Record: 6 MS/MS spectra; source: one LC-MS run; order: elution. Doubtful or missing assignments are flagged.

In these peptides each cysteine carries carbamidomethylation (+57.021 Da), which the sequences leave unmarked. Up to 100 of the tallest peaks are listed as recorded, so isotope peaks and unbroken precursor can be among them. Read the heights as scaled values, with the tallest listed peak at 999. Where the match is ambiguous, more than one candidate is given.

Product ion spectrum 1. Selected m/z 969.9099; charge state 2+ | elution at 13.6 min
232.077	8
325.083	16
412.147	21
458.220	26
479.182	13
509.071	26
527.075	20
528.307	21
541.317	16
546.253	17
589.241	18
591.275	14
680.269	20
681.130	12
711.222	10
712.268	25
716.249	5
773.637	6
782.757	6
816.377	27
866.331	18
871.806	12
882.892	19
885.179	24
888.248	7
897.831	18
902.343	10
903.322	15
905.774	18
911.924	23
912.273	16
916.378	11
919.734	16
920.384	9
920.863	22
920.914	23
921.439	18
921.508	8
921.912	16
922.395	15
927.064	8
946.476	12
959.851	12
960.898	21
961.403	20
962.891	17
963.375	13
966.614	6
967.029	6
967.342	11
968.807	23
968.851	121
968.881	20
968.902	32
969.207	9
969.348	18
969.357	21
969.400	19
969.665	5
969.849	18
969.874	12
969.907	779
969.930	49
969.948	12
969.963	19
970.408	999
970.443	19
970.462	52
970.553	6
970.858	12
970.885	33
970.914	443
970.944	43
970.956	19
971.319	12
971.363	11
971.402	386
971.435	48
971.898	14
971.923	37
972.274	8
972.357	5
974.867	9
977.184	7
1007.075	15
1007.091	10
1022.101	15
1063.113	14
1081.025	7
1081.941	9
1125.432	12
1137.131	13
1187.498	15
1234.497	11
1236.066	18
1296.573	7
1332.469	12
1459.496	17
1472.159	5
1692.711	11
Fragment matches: 591.275 -> y5 | 816.377 -> y8 | 458.220 -> b4 | 712.268 -> b6 | 866.331 -> b8 | 1296.573 -> y14-H3PO4 | 920.914 -> p-H3PO4^2 | 960.898 -> p-H2O^2 | 969.907 -> p^2 | 961.403 -> p-H2O^2 M+1
Proposed peptide: KEEASS(ph)PGAGEGPAEEGTR
Certainty: low
Other contenders: KEEAS(ph)SPGAGEGPAEEGTR (very low)
These differ only in where the modification sits.
Observed mass: 1937.805 Da

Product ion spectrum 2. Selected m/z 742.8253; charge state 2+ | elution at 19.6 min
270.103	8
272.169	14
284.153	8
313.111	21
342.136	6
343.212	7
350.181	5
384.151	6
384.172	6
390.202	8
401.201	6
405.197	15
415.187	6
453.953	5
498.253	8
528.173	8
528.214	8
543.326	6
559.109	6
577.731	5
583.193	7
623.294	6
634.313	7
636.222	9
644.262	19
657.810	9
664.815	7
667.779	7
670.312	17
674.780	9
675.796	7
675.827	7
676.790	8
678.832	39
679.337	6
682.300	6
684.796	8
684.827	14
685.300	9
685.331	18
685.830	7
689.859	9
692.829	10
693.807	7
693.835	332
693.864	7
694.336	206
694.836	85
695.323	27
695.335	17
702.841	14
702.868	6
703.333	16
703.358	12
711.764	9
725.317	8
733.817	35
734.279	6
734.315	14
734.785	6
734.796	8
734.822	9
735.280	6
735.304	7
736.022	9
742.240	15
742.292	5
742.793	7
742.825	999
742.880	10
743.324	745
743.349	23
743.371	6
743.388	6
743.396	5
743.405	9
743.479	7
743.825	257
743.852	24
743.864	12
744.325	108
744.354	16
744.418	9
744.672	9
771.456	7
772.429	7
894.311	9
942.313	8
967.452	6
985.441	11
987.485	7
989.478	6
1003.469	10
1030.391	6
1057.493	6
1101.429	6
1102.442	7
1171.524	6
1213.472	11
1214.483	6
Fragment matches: 272.169 -> y2 | 343.212 -> y3 | 543.326 -> y5 | 987.485 -> y9 | 577.731 -> y10^2 | 942.313 -> b8 | 1213.472 -> b11 | 644.262 -> b6-H3PO4 | 693.835 -> p-H3PO4^2 | 733.817 -> p-H2O^2 | 742.825 -> p^2 | 401.201 -> internal AESL | 694.336 -> p-H3PO4^2 M+1 | 694.836 -> p-H3PO4^2 M+2 | 695.335 -> p-H3PO4^2 M+3 | 734.315 -> p-H2O^2 M+1 | 734.822 -> p-H2O^2 M+2 | 743.324 -> p^2 M+1 | 1214.483 -> b11 M+1
Proposed peptide: RSSS(ph)EDAESLAPR
Certainty: very low
Other contenders: RSS(ph)SEDAESLAPR (very low); RS(ph)SSEDAESLAPR (very low); RSSSEDAES(ph)LAPR (very low)
These differ only in where the modification sits.
Observed mass: 1483.636 Da

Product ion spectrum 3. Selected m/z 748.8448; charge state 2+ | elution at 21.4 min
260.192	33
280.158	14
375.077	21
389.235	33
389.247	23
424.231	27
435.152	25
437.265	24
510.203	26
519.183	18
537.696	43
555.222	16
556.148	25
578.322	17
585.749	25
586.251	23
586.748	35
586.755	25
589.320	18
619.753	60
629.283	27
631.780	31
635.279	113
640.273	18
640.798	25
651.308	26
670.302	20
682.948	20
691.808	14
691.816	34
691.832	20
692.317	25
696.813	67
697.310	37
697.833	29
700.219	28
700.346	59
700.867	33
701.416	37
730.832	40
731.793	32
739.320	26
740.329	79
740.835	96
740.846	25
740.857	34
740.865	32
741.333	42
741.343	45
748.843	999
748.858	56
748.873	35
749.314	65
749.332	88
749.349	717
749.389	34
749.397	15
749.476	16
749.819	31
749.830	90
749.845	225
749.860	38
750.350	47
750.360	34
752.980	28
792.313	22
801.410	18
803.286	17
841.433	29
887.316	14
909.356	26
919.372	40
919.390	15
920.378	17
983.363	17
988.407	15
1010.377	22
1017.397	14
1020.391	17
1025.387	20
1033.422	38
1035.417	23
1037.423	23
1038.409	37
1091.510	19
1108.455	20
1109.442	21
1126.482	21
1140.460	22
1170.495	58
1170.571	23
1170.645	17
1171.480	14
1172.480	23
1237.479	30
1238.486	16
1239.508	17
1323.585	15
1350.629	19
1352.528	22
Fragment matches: 260.192 -> y2 | 389.235 -> y3 | 589.320 -> y5 | 919.372 -> y7 | 1033.422 -> y8 | 1170.495 -> y9 | 585.749 -> y9^2 | 635.279 -> y10^2 | 691.816 -> y11^2 | 1037.423 -> b8 | 1108.455 -> b9 | 1237.479 -> b10 | 1020.391 -> b8-NH3 | 510.203 -> b8-H2O^2 | 740.329 -> p-NH3^2 | 748.843 -> p^2 | 586.251 -> y9^2 M+1 | 586.755 -> y9^2 M+2 | 692.317 -> y11^2 M+1 | 740.835 -> p-NH3^2 M+1 | 920.378 -> y7 M+1 | 1238.486 -> b10 M+1
Proposed peptide: NIVHNY(ph)SEAEIK
Certainty: high
Other contenders: none
Mods: phosphorylation on Y6
Precursor error: +2.8 ppm
Observed mass: 1495.675 Da

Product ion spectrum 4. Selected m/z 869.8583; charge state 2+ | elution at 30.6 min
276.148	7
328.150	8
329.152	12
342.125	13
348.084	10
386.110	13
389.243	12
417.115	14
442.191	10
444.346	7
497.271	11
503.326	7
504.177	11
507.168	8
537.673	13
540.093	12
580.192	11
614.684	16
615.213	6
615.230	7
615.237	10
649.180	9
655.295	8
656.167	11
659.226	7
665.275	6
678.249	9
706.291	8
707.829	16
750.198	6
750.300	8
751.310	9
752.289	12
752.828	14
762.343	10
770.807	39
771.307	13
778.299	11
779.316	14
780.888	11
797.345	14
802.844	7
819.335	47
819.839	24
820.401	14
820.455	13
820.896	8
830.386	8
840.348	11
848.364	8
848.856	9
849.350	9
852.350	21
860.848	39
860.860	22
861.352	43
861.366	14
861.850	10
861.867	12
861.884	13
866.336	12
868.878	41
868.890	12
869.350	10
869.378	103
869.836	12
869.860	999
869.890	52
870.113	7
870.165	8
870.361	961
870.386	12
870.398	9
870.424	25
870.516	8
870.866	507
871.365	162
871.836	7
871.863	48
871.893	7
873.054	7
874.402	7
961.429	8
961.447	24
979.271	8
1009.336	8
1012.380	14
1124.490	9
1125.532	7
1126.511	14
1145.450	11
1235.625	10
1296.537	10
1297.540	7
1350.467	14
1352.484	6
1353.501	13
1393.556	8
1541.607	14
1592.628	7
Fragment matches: 389.243 -> y3 | 874.402 -> y6 | 961.429 -> y7 | 1124.490 -> y8 | 1296.537 -> y10 | 706.291 -> y11^2 | 770.807 -> y12^2 | 819.335 -> y13^2 | 328.150 -> b3 | 615.230 -> b6 | 778.299 -> b7 | 1350.467 -> b11 | 1592.628 -> b13 | 1393.556 -> y11-H2O | 750.300 -> a7 | 860.848 -> p-H2O^2 | 869.860 -> p^2 | 771.307 -> y12^2 M+1 | 819.839 -> y13^2 M+1 | 861.352 -> p-H2O^2 M+1 | 861.850 -> p-H2O^2 M+2 | 1297.540 -> y10 M+1
Proposed peptide: TPEDGDYSY(ph)EIIEK
Certainty: high
Other contenders: none
Mods: phosphorylation on Y9
Precursor error: -0.1 ppm
Observed mass: 1737.702 Da

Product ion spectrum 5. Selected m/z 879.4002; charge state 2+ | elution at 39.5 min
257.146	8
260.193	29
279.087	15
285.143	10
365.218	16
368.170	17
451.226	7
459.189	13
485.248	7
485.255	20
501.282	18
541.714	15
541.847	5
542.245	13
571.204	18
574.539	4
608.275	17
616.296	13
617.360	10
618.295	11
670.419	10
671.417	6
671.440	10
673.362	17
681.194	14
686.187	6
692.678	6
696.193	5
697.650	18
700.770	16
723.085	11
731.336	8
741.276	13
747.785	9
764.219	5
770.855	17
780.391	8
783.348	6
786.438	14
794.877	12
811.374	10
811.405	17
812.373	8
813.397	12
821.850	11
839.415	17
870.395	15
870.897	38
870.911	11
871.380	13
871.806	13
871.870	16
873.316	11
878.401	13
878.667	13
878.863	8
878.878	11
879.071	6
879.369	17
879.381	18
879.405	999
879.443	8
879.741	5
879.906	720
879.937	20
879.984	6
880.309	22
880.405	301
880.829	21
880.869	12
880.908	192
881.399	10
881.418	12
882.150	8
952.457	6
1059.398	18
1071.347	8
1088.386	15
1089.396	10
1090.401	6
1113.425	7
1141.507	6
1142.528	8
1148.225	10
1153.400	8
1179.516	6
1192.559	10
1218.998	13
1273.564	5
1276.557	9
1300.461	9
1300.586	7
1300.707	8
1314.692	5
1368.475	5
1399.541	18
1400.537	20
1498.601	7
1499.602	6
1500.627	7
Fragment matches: 260.193 -> y2 | 670.419 -> y6 | 1142.528 -> y9 | 1273.564 -> y10 | 485.248 -> b4 | 616.296 -> b5 | 1088.386 -> b8 | 1300.461 -> b10 | 1399.541 -> b11 | 1498.601 -> b12 | 368.170 -> b3-H2O | 1071.347 -> b8-NH3 | 870.395 -> p-H2O^2 | 870.897 -> p-NH3^2 | 879.405 -> p^2 | 671.417 -> y6 M+1 | 879.906 -> p^2 M+1 | 1089.396 -> b8 M+1 | 1090.401 -> b8 M+2 | 1400.537 -> b11 M+1 | 1499.602 -> b12 M+1
Proposed peptide: HFTVMNY(ph)DPDVVLK
Certainty: fairly high
Other contenders: none
Mods: phosphorylation on Y7
Precursor error: -2.1 ppm
Observed mass: 1756.786 Da

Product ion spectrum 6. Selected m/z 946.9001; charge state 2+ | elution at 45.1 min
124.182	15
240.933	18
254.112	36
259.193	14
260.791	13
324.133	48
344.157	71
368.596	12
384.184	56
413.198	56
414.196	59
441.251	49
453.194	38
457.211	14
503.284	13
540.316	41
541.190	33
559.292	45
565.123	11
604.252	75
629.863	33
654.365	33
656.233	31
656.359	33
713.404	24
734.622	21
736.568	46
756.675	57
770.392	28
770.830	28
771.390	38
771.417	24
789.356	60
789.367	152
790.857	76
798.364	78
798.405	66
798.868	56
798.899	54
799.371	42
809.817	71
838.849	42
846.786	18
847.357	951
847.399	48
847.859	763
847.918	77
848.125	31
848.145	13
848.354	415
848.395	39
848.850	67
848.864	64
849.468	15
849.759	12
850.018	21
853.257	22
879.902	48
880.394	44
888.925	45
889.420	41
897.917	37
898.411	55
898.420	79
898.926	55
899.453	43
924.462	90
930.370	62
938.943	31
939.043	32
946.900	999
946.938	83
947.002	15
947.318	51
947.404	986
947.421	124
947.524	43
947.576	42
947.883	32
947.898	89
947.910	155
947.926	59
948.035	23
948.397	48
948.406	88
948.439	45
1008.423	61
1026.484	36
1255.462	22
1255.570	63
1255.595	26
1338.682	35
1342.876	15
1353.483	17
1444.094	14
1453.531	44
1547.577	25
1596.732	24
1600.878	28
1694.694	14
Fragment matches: 441.251 -> y3 | 540.316 -> y4 | 654.365 -> y5 | 1255.595 -> y10 | 847.357 -> y14^2 | 384.184 -> b4 | 1353.483 -> b12 | 798.364 -> y14-H3PO4^2 | 838.849 -> y14-NH3^2 | 897.917 -> p-H3PO4^2 | 946.900 -> p^2 | 798.868 -> y14-H3PO4^2 M+1 | 799.371 -> y14-H3PO4^2 M+2 | 847.859 -> y14^2 M+1 | 898.411 -> p-H3PO4^2 M+1 | 898.420 -> p-H3PO4^2 M+1 | 898.926 -> p-H3PO4^2 M+2
Proposed peptide: AQPSSS(ph)EDELDNVFFK
Certainty: low
Other contenders: AQPSS(ph)SEDELDNVFFK (very low); AQPS(ph)SSEDELDNVFFK (very low)
These differ only in where the modification sits.
Observed mass: 1891.786 Da

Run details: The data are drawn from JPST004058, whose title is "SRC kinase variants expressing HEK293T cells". Sampled organism(s): Homo sapiens. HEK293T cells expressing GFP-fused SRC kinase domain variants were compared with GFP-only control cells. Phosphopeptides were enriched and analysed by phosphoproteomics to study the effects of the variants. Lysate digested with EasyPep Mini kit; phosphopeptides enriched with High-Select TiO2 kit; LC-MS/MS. Experimental condition: strain: HEK293T; material: cell lysate; extract: TiO2 phosphopeptide enrichment. Proteins were digested with trypsin.